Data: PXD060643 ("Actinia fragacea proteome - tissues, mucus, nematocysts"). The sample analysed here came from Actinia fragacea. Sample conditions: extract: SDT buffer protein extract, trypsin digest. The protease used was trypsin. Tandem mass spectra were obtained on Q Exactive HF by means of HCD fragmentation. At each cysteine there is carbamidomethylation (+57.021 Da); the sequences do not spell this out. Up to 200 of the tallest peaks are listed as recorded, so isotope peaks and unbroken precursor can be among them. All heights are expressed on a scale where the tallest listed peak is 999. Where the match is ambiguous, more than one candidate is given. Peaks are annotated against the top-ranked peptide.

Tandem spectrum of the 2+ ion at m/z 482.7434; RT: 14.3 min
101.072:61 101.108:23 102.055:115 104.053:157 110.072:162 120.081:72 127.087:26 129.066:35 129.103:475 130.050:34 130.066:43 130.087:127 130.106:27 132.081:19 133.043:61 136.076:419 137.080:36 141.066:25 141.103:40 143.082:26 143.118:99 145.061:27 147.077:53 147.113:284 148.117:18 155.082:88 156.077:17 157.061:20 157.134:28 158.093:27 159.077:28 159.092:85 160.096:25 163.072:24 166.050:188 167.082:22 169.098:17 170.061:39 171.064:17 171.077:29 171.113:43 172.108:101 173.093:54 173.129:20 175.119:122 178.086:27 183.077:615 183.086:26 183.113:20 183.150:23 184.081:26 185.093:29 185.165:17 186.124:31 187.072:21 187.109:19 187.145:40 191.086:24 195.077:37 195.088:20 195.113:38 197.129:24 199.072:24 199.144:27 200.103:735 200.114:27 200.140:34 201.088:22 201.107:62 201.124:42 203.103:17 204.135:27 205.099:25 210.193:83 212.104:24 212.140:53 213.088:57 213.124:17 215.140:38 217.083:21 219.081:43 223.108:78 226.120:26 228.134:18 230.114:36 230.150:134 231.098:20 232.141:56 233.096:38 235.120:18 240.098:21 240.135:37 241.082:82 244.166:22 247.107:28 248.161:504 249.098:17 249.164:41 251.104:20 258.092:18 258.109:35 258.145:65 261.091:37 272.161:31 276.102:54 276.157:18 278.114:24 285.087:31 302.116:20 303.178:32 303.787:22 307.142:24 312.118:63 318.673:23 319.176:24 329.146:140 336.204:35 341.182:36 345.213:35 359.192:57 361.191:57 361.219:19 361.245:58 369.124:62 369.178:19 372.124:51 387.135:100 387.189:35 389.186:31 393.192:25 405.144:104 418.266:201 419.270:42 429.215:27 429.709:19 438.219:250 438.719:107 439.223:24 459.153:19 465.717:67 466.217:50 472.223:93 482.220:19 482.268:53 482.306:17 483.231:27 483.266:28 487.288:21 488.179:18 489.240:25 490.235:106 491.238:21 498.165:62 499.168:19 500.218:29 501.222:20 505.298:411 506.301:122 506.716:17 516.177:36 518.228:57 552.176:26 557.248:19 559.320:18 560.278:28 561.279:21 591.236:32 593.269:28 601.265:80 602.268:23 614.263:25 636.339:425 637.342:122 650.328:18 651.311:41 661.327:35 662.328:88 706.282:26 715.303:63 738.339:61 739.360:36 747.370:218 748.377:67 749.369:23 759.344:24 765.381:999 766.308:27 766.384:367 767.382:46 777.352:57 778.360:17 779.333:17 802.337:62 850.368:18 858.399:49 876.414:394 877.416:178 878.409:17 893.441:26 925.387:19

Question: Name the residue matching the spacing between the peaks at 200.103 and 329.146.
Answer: A residue mass of 129.043, that of glutamate (E), matches the observed gap of 129.043.

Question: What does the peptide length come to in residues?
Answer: It contains 9 residues.

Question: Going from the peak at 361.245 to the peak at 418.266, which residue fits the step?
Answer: Gap 57.021: glycine (G), residue mass 57.021.

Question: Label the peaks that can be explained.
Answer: 147.113: y1 | 248.161: y2 | 361.245: y3 | 418.266: y4 | 505.298: y5 | 636.339: y6 | 318.673: y6^2 | 765.381: y7 | 893.441: y8 | 200.103: b2 | 329.146: b3 | 129.103: y1-H2O | 130.087: y1-NH3 | 230.150: y2-H2O | 201.124: y4-NH3^2 | 487.288: y5-H2O | 747.370: y7-H2O | 876.414: y8-NH3 | 438.219: y8-H2O^2 | 183.077: b2-NH3 | 312.118: b3-NH3 | 172.108: a2 | 143.118: internal GI-CO | 145.061: internal SG | 171.113: internal GI | 187.145: internal IT-CO | 191.086: internal MS-CO | 197.129: internal IT-H2O | 215.140: internal IT | 219.081: internal MS | 230.114: internal QE-CO | 233.096: internal EM-CO | 240.098: internal QE-H2O | 240.135: internal SGI-H2O | 258.092: internal MSG-H2O | 258.109: internal QE | 258.145: internal SGI | 261.091: internal EM | 272.161: internal GIT | 276.102: internal MSG | 359.192: internal SGIT | 389.186: internal MSGI | 405.144: internal EMSG | 101.072: immonium Q | 101.108: immonium K | 102.055: immonium E | 104.053: immonium M | 148.117: y1 isotope | 249.164: y2 isotope | 419.270: y4 isotope | 438.719: y8-H2O^2 isotope | 439.223: y8-H2O^2 2nd isotope | 506.301: y5 isotope | 637.342: y6 isotope | 748.377: y7-H2O isotope | 766.384: y7 isotope | 767.382: y7 2nd isotope | 877.416: y8-NH3 isotope

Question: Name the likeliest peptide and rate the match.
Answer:
1. AQEMSGITK - 0.99

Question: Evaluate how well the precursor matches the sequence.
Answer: The error is +2.8 ppm relative to the theoretical m/z of 482.7420.